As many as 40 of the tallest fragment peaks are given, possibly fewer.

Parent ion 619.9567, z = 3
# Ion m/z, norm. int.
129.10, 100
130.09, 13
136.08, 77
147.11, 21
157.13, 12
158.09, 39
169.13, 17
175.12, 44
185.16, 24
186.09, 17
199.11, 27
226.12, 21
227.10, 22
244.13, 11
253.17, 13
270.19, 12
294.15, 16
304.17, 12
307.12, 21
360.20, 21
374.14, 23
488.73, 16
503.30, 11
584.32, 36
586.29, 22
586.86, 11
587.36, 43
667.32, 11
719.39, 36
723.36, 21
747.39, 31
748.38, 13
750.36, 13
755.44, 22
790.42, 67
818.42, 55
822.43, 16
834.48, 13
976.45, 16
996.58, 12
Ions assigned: 147.11 y1, 294.15 y2, 667.32 y5, 270.19 b2, 584.32 b5, 747.39 b6, 818.42 b7, 129.10 y1-H2O, 130.09 y1-NH3, 976.45 y8-CH4SO, 253.17 b2-NH3, 719.39 a6, 790.42 a7, 374.14 internal PEM[+15.9949], 136.08 Imm-Y
Leading candidate: LREQGYAPEM[+15.9949]IEMM[+15.9949]K
Conf.: 90%
Could also be: LREQGYAPEM[+15.9949]IEM[+15.9949]MK (10%)
Formula: C78H128N20O26S3
Theoretical neutral mass: 1856.8471 Da
Error: +0.6 ppm
Matched intensity: 51%
Bonds covered: 7 of 14
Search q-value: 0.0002
Precursor neutral mass: 1856.848 Da
Order not shown by the fragments: L1-R2, E3-G5, P8-M10, I11-M13

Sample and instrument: Sample species: Nitrospira moscoviensis. Conditions of this sample: strain: M-1; genome: NZ_CP011801.1; material: cells; medium: NOB mineral salts medium with nitrite; setting: membrane bioreactor, steady state; extract: membrane protein fraction (DDM solubilised). Peptides were generated by digestion with trypsin. Data were collected on Q Exactive.